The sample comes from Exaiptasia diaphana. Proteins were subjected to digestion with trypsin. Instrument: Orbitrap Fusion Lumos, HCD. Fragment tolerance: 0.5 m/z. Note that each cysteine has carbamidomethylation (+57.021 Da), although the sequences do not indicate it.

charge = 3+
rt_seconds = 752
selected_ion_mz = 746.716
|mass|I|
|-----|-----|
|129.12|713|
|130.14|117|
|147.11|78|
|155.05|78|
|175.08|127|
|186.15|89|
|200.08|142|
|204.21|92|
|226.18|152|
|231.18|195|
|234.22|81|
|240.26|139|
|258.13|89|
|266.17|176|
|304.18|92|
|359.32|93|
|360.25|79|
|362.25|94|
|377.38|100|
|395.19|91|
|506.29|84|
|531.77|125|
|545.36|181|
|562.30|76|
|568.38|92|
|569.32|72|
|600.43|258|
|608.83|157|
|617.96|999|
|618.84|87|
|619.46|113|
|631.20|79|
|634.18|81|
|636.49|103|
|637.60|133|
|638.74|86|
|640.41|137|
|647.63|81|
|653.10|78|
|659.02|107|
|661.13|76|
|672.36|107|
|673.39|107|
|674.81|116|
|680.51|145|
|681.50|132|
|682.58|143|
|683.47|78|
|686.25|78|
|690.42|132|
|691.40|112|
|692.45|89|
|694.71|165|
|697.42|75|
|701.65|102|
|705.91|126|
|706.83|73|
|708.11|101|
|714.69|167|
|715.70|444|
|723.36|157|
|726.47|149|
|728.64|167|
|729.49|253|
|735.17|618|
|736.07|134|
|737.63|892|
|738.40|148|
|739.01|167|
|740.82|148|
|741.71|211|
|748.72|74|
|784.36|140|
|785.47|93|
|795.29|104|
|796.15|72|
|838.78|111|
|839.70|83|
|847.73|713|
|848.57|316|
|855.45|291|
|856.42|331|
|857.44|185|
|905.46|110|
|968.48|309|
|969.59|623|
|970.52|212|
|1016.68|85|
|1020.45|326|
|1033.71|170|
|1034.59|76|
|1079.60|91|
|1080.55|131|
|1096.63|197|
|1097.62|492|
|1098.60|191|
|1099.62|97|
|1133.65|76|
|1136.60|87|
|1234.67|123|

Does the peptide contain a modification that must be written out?
No modifications to list.

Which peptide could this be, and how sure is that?
#1 AKTEDPKPVSNGPVKQEEER 0.99

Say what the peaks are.
175.08 is y1, 200.08 is b2, 304.18 is y2, 562.30 is y4, 686.25 is y12(2+), 690.42 is y5, 735.17 is y13(2+), 740.82 is prec-18(3+), 847.73 is y15(2+), 968.48 is b18(2+), 969.59 is y17(2+), 1020.45 is y18(2+)

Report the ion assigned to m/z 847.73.
The peak at m/z 847.73 is y15(2+): the last 15 residues (PKPVSNGPVKQEEER), charge 2+.

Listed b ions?
b2 and b18.